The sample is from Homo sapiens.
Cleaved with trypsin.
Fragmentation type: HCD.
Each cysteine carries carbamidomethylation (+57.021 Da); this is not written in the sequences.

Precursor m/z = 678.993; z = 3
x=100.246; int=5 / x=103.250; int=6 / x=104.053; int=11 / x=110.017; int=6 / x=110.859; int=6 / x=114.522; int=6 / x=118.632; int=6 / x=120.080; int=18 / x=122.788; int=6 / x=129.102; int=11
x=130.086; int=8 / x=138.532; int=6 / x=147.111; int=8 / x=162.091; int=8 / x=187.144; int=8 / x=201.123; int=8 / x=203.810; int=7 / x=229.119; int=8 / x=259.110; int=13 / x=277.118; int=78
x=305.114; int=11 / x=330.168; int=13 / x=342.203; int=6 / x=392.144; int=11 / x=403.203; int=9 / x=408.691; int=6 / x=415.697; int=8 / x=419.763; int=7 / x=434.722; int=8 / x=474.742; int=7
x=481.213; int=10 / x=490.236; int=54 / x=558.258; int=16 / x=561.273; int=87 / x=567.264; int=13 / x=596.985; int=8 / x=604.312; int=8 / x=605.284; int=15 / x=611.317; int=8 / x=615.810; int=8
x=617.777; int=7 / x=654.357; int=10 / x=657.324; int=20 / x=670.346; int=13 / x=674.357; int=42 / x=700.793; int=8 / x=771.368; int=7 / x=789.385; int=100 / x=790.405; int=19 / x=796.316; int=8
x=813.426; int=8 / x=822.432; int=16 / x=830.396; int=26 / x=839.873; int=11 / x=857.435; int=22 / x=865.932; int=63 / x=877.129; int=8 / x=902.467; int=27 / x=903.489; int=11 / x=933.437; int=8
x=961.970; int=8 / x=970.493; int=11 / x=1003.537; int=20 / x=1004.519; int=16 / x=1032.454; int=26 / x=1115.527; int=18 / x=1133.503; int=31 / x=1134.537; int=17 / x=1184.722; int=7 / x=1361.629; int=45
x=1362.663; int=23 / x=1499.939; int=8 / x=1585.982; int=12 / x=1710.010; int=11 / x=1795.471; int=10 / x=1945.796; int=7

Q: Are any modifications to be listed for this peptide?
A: Affirmative: acetylation on the N-terminus.

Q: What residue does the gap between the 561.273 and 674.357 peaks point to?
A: Observed difference: 113.084. Matching residue: leucine or isoleucine (L/I). Residue mass: 113.084.

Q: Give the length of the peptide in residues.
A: Number of residues: 18.

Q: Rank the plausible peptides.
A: [Acetyl]-DFSGRPQMATLDIASNNR, probability 99%

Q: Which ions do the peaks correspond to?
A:
403.20 y3
490.24 y4
561.27 y5
674.36 y6
789.39 y7
902.47 y8
865.93 y16^2
305.11 b2
392.14 b3
415.70 b7^2
481.21 b8^2
1032.45 b9
1133.50 b10
1361.63 b12
657.32 y6-NH3
771.37 y7-H2O
277.12 a2
201.12 LD-CO internal
229.12 LD internal
330.17 TLD internal
342.20 LDI internal
104.05 immonium M
120.08 immonium F

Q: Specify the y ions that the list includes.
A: y3, y4, y5, y6, y7, y8 and y16.